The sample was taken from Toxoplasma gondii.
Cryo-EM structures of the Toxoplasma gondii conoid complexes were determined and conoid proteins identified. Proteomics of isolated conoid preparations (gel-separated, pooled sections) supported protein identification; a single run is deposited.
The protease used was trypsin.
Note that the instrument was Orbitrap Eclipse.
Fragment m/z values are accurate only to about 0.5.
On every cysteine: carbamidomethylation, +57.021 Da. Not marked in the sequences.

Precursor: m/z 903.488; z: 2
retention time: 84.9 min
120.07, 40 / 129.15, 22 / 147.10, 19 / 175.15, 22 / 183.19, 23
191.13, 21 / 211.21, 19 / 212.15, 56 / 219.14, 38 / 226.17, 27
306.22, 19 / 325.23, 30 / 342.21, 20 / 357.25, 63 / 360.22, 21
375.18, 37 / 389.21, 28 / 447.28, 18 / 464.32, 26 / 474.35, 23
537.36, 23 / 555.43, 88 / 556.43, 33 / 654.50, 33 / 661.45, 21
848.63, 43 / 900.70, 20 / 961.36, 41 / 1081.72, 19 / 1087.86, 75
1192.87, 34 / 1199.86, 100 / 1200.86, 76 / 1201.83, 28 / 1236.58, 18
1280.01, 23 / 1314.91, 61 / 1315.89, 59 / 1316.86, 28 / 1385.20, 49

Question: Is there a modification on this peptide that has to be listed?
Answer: No modifications to list.

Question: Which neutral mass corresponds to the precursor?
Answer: The expression (m/z − 1.00728) × 2 evaluates to 1804.961 Da.

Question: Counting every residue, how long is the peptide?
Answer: The peptide is 17 residues long.

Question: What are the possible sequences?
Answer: FASSVDPTTFVVPTPLK
Probability: 0.99
Not ruled out: none close

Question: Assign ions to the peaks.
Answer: y1 +K (147.10) | y3 +PL (357.25) | y5 +PT (555.43) | y6 +V (654.50) | y8 +FV (900.70) | y11 +PTT (1199.86) | y12 +D (1314.91) | b2 +FA (219.14) | b3 +S (306.22) | y1-H2O (129.15) | y5-H2O (537.36) | b4-H2O (375.18) | b5-H2O (474.35) | a2 (191.13) | a5 (464.32) | y5 13C (556.43) | y11 13C (1200.86) | y12 13C (1315.89)